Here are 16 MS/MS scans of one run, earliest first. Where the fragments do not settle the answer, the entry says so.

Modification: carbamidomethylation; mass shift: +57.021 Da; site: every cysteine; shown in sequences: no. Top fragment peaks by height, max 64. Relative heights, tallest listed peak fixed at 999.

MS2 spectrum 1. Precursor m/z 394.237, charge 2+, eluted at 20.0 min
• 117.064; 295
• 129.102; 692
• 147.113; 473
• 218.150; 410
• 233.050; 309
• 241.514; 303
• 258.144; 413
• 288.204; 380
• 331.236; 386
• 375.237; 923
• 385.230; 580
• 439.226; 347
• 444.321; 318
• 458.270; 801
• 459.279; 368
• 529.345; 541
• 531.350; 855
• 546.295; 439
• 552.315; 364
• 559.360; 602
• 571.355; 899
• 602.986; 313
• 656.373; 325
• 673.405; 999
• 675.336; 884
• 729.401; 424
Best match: no confident match

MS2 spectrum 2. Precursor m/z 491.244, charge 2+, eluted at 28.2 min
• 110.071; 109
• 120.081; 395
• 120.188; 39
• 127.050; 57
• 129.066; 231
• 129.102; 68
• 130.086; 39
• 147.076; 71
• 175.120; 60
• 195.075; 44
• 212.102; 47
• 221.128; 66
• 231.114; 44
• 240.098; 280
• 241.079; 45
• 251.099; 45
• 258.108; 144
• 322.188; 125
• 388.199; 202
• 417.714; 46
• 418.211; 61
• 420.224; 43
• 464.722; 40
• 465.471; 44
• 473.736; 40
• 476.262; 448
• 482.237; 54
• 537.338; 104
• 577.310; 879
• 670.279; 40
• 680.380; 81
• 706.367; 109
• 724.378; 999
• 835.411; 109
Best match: unknown

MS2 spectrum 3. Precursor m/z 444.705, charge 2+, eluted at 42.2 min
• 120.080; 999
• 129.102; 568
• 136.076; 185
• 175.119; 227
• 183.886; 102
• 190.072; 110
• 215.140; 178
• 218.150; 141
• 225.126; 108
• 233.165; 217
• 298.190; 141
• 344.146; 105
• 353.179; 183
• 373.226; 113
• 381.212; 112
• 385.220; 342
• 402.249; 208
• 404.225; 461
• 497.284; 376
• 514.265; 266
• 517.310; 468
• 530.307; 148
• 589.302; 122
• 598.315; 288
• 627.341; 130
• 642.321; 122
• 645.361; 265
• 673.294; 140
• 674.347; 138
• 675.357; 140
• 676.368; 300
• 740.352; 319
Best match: unidentified

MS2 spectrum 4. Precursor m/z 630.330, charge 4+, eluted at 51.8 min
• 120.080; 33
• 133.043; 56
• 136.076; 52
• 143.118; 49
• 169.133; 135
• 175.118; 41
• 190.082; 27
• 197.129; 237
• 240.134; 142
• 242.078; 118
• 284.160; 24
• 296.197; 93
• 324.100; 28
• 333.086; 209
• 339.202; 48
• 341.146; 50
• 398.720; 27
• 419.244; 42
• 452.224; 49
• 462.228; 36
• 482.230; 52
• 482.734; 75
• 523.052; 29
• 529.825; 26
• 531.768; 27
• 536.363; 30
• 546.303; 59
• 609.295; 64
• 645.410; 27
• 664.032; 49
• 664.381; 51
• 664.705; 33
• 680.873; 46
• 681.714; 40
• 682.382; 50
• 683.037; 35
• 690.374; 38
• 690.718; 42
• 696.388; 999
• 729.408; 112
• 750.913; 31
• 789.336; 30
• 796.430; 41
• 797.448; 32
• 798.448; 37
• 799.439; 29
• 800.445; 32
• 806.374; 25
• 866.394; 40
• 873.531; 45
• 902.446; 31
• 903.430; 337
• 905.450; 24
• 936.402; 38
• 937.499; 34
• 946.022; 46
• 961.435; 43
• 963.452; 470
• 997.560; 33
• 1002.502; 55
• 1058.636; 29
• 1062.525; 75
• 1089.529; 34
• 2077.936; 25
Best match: DGCVPVFQVRPTAPPTPSSRPPR [very likely]
Calculated mass: 2517.2911 Da
Ions assigned:
120.080 → imm. F
133.043 → imm. C(cam)
175.118 → y1
296.197 → internal-VPV
333.086 → b3
398.720 → y7^2
546.303 → y10^2
664.032 → y18^3
680.873 → y13^2
696.388 → y19^3
729.408 → y20^3
796.430 → y7
799.439 → y15-H2O^2
937.499 → y17-NH3^2
946.022 → y17^2

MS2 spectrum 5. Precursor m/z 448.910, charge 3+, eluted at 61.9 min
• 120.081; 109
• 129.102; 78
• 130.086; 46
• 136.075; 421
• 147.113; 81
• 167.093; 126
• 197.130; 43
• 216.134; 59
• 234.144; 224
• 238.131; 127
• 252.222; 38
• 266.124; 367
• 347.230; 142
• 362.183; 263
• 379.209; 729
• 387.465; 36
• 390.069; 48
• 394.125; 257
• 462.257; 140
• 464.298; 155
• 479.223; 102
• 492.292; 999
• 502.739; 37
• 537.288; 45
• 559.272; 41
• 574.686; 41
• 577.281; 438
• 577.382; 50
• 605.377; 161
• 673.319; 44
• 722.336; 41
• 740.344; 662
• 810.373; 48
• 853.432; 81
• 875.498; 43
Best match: unassigned

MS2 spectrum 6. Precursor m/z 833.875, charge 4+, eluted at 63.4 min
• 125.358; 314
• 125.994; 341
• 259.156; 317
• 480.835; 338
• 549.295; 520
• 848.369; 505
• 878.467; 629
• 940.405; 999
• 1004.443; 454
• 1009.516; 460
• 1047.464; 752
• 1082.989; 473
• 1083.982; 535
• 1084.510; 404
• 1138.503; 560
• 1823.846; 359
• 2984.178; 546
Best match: QLEYYQSQQASGFSHDTSEHMLTDISSSR [toss-up]
Ions assigned:
549.295 → y5
878.467 → y8
1009.516 → y9
1047.464 → y19^2
1082.989 → y20^2
1138.503 → y21-NH3^2

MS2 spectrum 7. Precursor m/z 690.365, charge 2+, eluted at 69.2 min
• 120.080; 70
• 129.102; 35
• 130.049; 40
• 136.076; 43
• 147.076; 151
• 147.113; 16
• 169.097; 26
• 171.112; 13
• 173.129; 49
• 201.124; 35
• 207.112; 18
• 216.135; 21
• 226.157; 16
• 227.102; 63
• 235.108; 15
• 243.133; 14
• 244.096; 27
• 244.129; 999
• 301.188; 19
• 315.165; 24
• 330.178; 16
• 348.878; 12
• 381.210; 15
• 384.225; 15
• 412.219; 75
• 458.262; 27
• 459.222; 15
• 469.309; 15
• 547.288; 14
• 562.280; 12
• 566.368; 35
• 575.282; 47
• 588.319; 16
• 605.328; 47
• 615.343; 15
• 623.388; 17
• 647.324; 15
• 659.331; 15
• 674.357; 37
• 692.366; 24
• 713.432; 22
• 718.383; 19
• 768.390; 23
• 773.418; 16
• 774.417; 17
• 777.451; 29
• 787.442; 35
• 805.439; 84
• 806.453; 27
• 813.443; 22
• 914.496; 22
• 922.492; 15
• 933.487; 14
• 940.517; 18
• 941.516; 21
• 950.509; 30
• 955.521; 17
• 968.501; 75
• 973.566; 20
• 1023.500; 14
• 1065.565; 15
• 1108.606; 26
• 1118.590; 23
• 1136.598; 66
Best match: not identified

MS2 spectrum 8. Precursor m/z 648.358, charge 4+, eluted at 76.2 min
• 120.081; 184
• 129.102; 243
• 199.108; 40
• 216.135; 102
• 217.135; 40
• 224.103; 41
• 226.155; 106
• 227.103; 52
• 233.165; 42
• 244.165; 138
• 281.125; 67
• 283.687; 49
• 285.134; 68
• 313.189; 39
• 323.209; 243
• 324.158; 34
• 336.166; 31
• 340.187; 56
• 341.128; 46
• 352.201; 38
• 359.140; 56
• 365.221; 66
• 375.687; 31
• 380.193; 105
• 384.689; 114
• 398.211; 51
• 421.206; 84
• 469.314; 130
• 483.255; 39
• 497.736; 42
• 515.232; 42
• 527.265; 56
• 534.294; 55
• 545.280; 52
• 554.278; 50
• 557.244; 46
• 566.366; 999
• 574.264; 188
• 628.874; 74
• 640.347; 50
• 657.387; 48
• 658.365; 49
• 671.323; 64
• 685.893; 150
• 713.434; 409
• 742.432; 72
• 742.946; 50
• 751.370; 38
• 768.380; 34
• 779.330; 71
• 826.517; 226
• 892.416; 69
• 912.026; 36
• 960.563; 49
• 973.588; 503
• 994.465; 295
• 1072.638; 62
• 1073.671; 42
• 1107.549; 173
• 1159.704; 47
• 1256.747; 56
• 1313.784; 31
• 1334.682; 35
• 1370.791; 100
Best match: unassigned

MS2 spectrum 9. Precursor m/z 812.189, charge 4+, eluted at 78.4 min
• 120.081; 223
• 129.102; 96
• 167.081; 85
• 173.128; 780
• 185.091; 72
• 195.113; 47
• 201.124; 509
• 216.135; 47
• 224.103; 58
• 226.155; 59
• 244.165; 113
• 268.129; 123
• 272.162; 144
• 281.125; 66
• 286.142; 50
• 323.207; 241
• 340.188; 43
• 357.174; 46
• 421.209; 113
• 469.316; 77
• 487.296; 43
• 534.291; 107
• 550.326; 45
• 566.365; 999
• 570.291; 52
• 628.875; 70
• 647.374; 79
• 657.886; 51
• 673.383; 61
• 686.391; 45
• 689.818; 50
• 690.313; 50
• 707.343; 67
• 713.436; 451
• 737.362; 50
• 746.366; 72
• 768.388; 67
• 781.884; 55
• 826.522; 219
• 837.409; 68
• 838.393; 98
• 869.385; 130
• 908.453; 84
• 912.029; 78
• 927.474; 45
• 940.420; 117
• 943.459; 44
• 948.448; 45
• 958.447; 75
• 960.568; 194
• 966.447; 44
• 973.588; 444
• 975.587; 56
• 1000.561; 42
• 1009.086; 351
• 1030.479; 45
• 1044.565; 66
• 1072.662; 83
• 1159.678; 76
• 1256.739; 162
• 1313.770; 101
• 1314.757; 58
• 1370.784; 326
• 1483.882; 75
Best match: unassigned

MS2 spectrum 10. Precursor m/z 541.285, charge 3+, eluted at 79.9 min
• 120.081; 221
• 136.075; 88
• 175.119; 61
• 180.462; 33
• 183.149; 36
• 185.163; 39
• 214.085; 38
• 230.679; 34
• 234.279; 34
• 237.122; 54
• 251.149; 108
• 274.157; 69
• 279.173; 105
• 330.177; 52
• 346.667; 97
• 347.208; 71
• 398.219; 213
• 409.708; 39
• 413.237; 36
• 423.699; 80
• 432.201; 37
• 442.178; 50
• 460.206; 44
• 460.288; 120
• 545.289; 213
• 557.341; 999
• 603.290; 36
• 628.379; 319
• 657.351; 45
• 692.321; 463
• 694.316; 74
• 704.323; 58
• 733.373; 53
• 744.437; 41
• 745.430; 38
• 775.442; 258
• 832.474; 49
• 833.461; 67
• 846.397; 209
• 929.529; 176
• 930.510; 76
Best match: no peptide assigned
Several fragments fit a peptide of similar m/z: LHFFM(ox)PGFAPLTAR (3+), giving y1 175.119, b2 251.149, b3 398.219, y4 460.288, b4 545.289, y5 557.341, y6 628.379, b5 692.321, y7 775.442, b7 846.397

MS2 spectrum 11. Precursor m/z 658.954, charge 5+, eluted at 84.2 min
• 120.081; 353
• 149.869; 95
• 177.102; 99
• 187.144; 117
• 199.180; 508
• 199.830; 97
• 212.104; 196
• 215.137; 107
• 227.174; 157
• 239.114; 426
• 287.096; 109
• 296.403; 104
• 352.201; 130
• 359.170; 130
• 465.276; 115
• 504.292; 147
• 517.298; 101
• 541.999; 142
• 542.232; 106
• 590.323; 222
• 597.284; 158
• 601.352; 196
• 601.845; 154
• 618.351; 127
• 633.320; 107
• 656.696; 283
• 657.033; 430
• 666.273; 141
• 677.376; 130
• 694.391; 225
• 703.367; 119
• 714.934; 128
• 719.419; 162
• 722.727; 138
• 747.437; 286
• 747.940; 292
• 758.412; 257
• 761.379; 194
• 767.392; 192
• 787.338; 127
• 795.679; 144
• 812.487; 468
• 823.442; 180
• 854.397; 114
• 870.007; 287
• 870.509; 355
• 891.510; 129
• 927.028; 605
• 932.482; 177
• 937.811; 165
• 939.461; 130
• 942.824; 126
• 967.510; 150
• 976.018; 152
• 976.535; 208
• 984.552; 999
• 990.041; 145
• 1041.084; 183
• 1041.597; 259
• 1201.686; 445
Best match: no confident match

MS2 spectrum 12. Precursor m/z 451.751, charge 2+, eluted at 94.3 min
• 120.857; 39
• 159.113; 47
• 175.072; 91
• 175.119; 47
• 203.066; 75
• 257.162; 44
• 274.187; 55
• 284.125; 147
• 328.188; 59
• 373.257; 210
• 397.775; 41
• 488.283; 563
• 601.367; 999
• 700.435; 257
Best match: DSVALELR [likely]
Ions assigned:
175.072 → a2
175.119 → y1
203.066 → b2
284.125 → b3-H2O
601.367 → y5
700.435 → y6

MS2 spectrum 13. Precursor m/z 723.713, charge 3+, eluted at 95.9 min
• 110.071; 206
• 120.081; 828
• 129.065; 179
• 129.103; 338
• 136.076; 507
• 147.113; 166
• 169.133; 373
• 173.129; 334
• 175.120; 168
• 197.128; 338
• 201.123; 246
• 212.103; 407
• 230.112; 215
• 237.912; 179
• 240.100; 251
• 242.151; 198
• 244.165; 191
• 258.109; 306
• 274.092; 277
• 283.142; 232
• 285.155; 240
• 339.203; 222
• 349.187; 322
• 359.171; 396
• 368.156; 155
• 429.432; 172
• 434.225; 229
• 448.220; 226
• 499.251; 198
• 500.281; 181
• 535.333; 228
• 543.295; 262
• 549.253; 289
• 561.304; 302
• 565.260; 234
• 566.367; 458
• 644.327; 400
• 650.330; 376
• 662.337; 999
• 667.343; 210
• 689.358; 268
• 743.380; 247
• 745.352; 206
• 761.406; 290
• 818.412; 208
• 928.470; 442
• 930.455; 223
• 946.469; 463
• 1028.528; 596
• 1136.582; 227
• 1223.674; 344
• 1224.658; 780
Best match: unassigned

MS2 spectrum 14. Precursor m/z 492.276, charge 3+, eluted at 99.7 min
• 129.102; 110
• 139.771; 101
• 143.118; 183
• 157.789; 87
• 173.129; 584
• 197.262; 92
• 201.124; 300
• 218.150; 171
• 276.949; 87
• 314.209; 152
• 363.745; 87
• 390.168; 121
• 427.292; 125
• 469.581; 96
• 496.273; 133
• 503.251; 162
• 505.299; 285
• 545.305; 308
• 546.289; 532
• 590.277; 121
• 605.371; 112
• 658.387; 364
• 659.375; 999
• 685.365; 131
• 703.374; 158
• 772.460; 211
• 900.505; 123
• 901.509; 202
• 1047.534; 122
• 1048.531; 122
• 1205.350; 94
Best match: KSAESSILSPTLNK [very likely]
Calculated mass: 1473.8039 Da
Ions assigned:
129.102 → y1-H2O
503.251 → b5
590.277 → b6
659.375 → y6
685.365 → b7-H2O
703.374 → b7
772.460 → y7
Probable co-eluting peptide: TVLIM(ox)ELINNVAK (3+), giving b2 201.124, y2 218.150, b3 314.209, b4 427.292, y5 545.305, y6 658.387

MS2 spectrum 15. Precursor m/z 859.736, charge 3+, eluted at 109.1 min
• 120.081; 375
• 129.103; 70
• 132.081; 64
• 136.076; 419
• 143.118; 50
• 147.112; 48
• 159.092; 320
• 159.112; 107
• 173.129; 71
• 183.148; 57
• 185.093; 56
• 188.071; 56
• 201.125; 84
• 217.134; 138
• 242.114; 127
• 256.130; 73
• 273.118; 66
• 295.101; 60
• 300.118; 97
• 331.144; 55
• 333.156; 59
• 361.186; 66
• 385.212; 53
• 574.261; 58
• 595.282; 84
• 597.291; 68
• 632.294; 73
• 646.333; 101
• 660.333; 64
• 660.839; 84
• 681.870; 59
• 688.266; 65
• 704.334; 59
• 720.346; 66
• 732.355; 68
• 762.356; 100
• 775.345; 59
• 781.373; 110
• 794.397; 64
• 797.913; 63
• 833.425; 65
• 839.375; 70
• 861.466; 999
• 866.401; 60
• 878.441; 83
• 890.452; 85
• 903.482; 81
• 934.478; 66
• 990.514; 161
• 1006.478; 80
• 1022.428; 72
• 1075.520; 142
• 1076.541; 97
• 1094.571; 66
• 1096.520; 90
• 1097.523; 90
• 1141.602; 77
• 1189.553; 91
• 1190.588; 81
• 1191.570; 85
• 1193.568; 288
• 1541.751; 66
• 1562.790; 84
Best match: no peptide assigned

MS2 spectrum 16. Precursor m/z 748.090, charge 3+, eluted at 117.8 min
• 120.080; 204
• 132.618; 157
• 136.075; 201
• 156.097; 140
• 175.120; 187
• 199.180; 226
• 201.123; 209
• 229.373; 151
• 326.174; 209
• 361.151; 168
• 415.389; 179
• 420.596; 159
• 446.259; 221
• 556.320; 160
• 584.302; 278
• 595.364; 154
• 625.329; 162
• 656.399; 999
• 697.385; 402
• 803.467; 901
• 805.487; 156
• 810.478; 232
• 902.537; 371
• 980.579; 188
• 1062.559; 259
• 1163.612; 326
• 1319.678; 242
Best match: none found

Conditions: Source species: Rattus norvegicus. The proteins had been digested by trypsin. Recorded with HCD fragmentation (instrument: Orbitrap Exploris 480).